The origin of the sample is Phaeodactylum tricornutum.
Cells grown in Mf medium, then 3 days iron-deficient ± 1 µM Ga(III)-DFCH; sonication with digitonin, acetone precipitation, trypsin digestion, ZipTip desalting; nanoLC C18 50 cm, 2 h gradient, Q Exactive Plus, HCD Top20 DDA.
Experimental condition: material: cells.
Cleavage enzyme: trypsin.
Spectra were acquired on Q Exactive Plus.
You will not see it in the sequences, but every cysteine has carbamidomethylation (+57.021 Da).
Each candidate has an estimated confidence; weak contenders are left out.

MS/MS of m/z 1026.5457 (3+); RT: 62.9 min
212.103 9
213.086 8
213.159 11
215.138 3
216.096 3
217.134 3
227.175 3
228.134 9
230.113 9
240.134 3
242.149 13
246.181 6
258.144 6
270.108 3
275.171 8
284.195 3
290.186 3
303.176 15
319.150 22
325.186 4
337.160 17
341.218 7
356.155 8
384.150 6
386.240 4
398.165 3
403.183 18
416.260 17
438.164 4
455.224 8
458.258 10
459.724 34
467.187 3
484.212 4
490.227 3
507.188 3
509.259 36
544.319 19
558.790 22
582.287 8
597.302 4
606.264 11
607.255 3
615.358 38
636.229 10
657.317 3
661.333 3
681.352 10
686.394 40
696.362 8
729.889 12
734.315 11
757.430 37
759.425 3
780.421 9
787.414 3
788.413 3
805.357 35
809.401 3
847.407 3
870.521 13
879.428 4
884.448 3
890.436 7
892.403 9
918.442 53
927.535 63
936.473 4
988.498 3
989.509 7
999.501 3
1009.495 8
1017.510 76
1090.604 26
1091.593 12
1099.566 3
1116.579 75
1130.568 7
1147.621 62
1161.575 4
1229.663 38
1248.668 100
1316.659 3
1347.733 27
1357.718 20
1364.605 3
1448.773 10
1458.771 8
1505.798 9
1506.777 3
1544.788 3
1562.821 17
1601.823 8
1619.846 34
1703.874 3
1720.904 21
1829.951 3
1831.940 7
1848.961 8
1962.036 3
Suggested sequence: HAQPGDQALVVLQTGGGTVTGYGLAAAQLQR, near certain
Mods: none
Chemical formula: C133H217N41O43
Calculated monoisotopic mass: 3076.6054 Da
Error: +3.2 ppm
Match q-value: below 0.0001
Species: Phaeodactylum tricornutum
Precursor neutral mass: 3076.615 Da
Fragment matches: 212.10 [internal QT-H2O], 213.16 [internal LV], 216.10 [internal TGG], 230.11 [internal QT], 240.13 [internal GTV-H2O], 242.15 [internal LQ], 258.14 [internal GTV], 270.11 [internal PGD], 284.20 [internal ALV], 303.18 [y2], 319.15 [b3-H2O], 337.16 [b3], 341.22 [internal VLQ], 398.17 [internal QPGD], 403.18 [b8(2+)], 416.26 [y3], 459.72 [b9(2+)], 509.26 [b10(2+)], 544.32 [y4], 558.79 [b11(2+)], 582.29 [internal PGDQAL], 606.26 [b6], 615.36 [y5], 686.39 [y6], 729.89 [b14(2+)], 734.32 [b7], 757.43 [y7], 805.36 [b8], 870.52 [y8], 918.44 [b9], 927.54 [y9], 989.51 [a10], 999.50 [b10-H2O], 1017.51 [b10], 1090.60 [y10], 1116.58 [b11], 1147.62 [y11], 1229.66 [b12], 1248.67 [y12], 1347.73 [y13], 1357.72 [b13], 1448.77 [y14], 1458.77 [b14], 1505.80 [y15], 1562.82 [y16], 1601.82 [y17-H2O], 1619.85 [y17], 1703.87 [y18-NH3], 1720.90 [y18], 1829.95 [b19], 1831.94 [y19-NH3], 1848.96 [y19], 1962.04 [y20]